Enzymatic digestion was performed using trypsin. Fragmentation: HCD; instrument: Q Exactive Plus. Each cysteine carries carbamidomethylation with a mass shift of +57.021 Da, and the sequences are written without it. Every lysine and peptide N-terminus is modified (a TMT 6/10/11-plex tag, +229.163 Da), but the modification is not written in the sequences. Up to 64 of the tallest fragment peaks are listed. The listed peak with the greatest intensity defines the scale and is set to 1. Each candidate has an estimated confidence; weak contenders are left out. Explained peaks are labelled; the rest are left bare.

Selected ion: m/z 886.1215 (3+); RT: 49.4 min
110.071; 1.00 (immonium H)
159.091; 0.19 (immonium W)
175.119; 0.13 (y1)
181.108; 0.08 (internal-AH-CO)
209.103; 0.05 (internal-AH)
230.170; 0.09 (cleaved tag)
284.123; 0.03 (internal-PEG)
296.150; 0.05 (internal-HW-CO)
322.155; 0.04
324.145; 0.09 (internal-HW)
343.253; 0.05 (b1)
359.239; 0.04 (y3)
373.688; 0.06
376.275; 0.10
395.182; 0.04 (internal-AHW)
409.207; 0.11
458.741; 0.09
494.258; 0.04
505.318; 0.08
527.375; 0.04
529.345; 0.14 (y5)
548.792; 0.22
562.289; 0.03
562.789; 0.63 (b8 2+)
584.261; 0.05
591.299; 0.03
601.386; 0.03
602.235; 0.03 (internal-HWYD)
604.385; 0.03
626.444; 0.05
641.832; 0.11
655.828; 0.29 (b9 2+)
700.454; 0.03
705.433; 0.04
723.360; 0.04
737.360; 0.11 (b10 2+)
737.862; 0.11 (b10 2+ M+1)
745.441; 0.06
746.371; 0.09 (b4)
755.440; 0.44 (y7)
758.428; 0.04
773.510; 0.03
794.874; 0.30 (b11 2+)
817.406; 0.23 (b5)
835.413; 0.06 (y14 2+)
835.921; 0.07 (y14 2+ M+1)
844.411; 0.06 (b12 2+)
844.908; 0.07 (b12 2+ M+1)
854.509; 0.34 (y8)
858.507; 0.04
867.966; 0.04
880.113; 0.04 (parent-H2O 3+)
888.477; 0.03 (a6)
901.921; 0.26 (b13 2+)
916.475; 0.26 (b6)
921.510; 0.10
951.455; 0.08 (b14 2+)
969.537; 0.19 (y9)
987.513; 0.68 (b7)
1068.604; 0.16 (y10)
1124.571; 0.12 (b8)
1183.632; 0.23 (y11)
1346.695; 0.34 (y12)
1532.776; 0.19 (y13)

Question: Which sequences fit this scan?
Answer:
- LNCEAVAHWYDVDVPEGIALR (99%)

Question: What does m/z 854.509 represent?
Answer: m/z 854.509 represents y8, namely the last 8 residues (VPEGIALR), charge 1+.

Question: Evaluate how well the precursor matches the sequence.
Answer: Against the calculated m/z of 886.1179, the error is +4.1 ppm.

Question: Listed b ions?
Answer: b1, b4, b5, b6, b7, b8, b9, b10, b11, b12, b13 and b14.

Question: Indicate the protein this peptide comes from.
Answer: Class I SAM-dependent methyltransferase (E8L03_08670, A0ABX6NEI6), residues 96 to 116 (other genes whose proteins hold it: 1).